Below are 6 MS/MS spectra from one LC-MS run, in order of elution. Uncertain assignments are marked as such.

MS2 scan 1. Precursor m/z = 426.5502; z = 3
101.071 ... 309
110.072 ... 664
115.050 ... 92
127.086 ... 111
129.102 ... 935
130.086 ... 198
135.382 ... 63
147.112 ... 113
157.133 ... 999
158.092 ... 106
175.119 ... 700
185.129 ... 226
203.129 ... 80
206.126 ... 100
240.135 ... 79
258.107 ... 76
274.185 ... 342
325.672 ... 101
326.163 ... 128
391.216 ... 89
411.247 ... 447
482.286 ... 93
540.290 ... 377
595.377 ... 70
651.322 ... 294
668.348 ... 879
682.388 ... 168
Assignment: SNQEHSLAHVR
Certainty: 0.85
Other candidates: other 0.15
Mass error: +1.2 ppm
Backbone bonds with an ion: 6 of 10
Neutral mass: 1276.629 Da
Assigned peaks: 175.119 y1 | 110.072 imm H | 411.247 y3 | 274.185 y2 | 101.071 imm Q | 682.388 y6 | 158.092 y1-NH3 | 206.126 y3++ | 482.286 y4 | 595.377 y5

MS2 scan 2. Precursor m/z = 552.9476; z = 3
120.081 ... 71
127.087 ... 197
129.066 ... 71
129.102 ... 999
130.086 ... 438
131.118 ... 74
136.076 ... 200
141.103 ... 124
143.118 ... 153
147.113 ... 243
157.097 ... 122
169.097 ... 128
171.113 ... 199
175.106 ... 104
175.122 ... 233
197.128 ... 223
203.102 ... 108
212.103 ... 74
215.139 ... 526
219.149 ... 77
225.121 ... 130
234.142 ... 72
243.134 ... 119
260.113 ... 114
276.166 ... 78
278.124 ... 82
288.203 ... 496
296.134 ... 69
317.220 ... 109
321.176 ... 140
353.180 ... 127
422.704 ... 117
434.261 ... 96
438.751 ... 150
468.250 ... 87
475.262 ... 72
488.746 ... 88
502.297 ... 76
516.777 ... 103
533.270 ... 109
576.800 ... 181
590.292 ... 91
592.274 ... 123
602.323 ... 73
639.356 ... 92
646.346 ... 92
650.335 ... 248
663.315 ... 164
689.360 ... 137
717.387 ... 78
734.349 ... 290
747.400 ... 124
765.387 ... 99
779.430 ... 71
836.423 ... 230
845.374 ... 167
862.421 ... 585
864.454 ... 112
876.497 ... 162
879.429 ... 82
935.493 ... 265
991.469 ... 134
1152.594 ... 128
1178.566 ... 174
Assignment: not identified
Neutral mass: 1655.821 Da

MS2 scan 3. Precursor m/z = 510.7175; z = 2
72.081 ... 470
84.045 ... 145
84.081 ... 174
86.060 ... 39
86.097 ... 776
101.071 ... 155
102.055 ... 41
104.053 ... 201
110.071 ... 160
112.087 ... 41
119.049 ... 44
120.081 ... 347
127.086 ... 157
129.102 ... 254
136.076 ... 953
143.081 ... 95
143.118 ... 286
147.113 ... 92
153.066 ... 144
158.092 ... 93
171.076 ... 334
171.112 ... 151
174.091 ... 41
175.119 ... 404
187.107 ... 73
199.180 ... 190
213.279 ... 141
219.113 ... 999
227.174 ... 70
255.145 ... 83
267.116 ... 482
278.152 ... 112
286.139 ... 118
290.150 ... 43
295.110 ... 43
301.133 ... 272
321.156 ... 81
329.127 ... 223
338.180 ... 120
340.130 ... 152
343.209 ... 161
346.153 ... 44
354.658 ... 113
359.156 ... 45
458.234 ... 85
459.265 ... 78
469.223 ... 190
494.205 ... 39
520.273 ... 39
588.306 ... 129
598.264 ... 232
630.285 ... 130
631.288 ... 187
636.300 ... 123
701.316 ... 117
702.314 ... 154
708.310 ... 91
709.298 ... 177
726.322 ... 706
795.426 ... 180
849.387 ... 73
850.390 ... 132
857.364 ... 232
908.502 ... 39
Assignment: YMQEMYR
Certainty: 0.98
Mass error: -0.0 ppm
Backbone bonds with an ion: 6 of 6
Neutral mass: 1019.420 Da
Assigned peaks: 136.076 imm Y | 726.322 y5 | 267.116 a2 | 175.119 y1 | 598.264 y4 | 857.364 y6 | 104.053 imm M | 469.223 y3 | 709.298 y5-NH3 | 101.071 imm Q | 84.045 imm E-H2O | 338.180 y2 | 354.658 y5-H2O++ | 158.092 y1-NH3 | 708.310 y5-H2O | 321.156 y2-NH3 | 295.110 b2 | 102.055 imm E | 112.087 imm R-NH3

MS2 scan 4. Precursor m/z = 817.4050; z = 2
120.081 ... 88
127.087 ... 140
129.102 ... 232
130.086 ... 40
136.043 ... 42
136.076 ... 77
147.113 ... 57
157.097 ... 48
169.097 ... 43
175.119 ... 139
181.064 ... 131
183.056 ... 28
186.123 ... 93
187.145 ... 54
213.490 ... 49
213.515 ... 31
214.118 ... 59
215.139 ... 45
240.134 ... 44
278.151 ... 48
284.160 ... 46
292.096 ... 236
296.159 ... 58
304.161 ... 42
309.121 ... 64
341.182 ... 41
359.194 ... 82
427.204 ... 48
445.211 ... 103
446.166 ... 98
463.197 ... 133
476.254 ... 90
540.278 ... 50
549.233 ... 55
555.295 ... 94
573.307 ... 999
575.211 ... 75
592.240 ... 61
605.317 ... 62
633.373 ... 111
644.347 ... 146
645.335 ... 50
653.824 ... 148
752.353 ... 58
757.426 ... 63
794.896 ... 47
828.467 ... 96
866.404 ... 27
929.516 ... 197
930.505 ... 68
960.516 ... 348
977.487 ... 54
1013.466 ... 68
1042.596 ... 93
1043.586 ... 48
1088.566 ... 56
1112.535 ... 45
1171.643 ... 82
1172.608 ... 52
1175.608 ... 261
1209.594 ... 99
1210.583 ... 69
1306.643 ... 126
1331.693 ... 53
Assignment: unidentified
Neutral mass: 1632.795 Da

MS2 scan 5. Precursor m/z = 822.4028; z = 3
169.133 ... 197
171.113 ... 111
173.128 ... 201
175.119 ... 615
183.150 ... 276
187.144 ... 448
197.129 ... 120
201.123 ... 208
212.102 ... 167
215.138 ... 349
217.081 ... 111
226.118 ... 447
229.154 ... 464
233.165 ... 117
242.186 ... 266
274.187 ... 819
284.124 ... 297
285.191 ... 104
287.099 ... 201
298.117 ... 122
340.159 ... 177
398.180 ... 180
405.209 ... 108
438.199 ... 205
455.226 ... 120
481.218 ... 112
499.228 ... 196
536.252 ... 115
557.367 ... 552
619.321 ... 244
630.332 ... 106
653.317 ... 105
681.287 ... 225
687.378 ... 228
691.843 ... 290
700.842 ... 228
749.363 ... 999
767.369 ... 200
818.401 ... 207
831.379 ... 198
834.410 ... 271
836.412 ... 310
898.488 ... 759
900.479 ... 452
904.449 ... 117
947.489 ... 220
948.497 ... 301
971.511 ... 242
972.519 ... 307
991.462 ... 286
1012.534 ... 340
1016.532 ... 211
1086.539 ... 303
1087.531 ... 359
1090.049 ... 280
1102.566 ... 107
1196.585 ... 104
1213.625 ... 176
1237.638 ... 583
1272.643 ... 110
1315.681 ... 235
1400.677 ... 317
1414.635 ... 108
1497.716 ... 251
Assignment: unidentified
Neutral mass: 2464.187 Da

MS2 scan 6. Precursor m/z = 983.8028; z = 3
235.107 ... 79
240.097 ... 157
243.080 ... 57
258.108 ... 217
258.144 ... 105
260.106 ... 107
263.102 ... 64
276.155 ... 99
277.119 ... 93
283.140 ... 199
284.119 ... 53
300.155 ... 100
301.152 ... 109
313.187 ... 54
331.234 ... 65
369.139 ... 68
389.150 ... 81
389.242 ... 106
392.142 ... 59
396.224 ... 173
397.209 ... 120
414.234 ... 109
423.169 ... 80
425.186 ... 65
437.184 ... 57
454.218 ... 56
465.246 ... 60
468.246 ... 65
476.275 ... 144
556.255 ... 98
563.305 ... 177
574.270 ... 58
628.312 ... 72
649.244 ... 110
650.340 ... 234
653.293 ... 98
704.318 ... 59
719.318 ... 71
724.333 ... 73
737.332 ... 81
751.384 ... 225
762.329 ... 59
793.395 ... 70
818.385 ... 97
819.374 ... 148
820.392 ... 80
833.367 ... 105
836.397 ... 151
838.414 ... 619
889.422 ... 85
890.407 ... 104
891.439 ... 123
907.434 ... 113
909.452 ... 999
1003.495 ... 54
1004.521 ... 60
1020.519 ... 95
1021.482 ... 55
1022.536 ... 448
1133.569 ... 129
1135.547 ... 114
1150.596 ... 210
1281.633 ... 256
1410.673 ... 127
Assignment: unknown
Neutral mass: 2948.387 Da

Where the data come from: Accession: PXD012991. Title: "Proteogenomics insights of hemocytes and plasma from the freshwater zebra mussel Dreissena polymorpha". The analysed material came from Dreissena polymorpha. Proteogenomic study of zebra mussel hemolymph combining RNA-seq-derived protein databases with shotgun proteomics to discover immune proteins in hemocytes and plasma. Four hemolymph-derived protein samples were analysed. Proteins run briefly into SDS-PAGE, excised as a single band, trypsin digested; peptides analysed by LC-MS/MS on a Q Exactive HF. The proteins were cleaved with trypsin.